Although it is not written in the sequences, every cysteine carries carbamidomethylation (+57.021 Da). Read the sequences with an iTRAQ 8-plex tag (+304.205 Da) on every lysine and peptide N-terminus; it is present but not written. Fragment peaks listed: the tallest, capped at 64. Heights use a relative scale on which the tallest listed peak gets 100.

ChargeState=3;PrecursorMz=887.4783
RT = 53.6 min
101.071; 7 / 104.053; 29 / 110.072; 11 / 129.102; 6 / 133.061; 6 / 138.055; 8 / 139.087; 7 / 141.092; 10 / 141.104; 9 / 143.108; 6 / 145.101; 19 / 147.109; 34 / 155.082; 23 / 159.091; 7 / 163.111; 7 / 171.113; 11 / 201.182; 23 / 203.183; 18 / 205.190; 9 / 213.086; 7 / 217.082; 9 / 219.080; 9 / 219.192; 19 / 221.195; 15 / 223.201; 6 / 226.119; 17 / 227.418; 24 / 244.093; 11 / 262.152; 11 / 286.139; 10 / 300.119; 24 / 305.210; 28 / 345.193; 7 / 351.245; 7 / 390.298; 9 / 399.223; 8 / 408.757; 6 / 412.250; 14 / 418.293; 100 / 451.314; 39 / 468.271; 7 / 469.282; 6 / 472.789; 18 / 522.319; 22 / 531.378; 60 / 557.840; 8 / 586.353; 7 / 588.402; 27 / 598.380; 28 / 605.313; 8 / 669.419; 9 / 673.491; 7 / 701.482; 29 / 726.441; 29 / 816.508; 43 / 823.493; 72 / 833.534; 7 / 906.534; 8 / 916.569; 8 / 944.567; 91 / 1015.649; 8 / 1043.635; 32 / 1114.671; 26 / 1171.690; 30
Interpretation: IIGLDQVAGMSETAM[+15.9949]PGAFK
Match confidence: toss-up, 60%
Competing matches: IIGLDQVAGM[+15.9949]SETAMPGAFK (toss-up, 40%)
Measured neutral mass: 2659.413 Da
Marked peaks under the best match: y1 at 451.314, y2 at 598.380, y3 at 669.419, y4 at 726.441, y5 at 823.493, y5 2+ at 412.250, b1 at 418.293, b2 at 531.378, b3 at 588.402, b4 at 701.482, b5 at 816.508, b6 at 944.567, b7 at 1043.635, b8 at 1114.671, b9 at 1171.690, y6-CH4SO at 906.534, a1 at 390.298, a4 at 673.491, a6 at 916.569, PG internal at 155.082, IG internal at 171.113, SE internal at 217.082, MS internal at 219.080, PGA internal at 226.119, DQ internal at 244.093, GLD internal at 286.139, IGLD internal at 399.223, imm. Q at 101.071, imm. M at 104.053, cleaved tag at 305.210

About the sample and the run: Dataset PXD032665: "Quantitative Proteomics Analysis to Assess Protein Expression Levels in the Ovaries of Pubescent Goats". Species of origin: Capra hircus. The study compares ovarian protein abundance between prepubertal and pubertal goats of an indigenous breed to find proteins linked to puberty onset. Left ovaries from three prepubertal and three pubertal goats were labelled with iTRAQ, pooled and analysed together by LC-MS/MS. Proteolytic enzyme: trypsin. Instrument of acquisition: Q Exactive HF.